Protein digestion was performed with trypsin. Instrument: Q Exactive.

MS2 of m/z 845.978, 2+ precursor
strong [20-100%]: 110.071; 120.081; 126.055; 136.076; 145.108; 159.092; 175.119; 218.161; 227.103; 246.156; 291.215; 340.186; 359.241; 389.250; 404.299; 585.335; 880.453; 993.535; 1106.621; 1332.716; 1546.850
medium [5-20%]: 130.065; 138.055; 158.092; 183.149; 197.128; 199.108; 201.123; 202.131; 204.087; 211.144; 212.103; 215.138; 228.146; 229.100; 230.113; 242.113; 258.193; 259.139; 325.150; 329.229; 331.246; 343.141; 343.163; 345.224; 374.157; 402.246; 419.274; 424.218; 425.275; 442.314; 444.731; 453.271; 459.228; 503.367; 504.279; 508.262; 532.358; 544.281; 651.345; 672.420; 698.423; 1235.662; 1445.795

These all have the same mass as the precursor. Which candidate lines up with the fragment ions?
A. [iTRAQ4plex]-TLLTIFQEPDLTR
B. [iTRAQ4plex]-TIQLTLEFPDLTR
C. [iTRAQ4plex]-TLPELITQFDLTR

Pick C, [iTRAQ4plex]-TLPELITQFDLTR. How many b and y ions does each candidate match? 7 for A, 7 for B and 14 for C.

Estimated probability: 0.99
Interpreted peaks:
  120.081 immonium F
  145.108 intact tag
  158.092 y1-17
  175.119 y1
  183.149 LP-28 internal
  197.128 IT-18 internal
  199.108 PE-28 internal
  211.144 LP internal
  212.103 TQ-18 internal
  215.138 IT internal
  218.161 a1
  227.103 PE internal
  230.113 TQ internal
  246.156 b1
  259.139 y2-17
  331.246 a2
  340.186 LPE internal
  359.241 b2
  389.250 y3
  453.271 LPEL internal
  504.279 y4
  585.335 b4
  651.345 y5
  698.423 b5
  880.453 y7
  993.535 y8
  1106.621 y9
  1235.662 y10
  1332.716 y11
  1445.795 y12